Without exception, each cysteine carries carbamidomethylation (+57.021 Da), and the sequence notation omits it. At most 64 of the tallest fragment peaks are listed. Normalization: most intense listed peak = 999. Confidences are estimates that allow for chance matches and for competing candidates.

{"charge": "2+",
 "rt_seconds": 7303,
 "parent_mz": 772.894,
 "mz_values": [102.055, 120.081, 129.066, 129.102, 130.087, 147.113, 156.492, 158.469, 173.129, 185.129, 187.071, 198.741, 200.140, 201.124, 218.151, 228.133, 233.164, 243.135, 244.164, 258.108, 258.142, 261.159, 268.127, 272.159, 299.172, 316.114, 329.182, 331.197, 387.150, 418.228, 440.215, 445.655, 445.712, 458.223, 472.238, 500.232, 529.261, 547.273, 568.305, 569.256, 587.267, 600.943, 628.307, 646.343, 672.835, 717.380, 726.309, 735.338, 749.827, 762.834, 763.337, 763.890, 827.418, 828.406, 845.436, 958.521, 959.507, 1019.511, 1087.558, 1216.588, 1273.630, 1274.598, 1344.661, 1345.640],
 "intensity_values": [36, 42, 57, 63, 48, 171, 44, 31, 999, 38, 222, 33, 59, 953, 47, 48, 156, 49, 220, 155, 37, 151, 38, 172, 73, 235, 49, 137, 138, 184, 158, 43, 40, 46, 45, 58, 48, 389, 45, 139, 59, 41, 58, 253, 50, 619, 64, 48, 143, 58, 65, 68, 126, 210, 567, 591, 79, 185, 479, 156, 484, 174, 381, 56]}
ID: SLAGEELQAVESSPK
Confidence: confident, 99%
Competing matches: n/a
Formula: C65H109N17O26 | Calculated mass: 1543.7730 Da | Species: Homo sapiens | Neutral mass: 1543.773 Da | Residues the ladder does not order: S1-L2
Explained peaks:
mz,ion
102.055,imm(E)
129.066,internal AG
129.102,y1-H2O
130.087,y1-NH3
147.113,y1
173.129,a2
185.129,internal LA
187.071,internal GE
201.124,b2
243.135,internal EL
244.164,y2
258.108,internal AGE
272.159,b3
299.172,internal QAV
316.114,internal GEE
329.182,b4
331.197,y3
387.150,internal AGEE
418.228,y4
440.215,b5-H2O
458.223,b5
500.232,internal EELQ
529.261,y5-H2O
547.273,y5
569.256,b6-H2O
587.267,b6
628.307,y12-H2O^2+
646.343,y6
672.835,y13^2+
717.380,y7
763.890,precursor-H2O^2+
827.418,y8-H2O
828.406,b8
845.436,y8
958.521,y9
1087.558,y10
1216.588,y11
1273.630,y12
1344.661,y13

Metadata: The sample was prepared from Homo sapiens. Sample conditions: material: colorectal tissue, microdissected cells (FFPE); clinical group: cancer. Fragmentation method: HCD.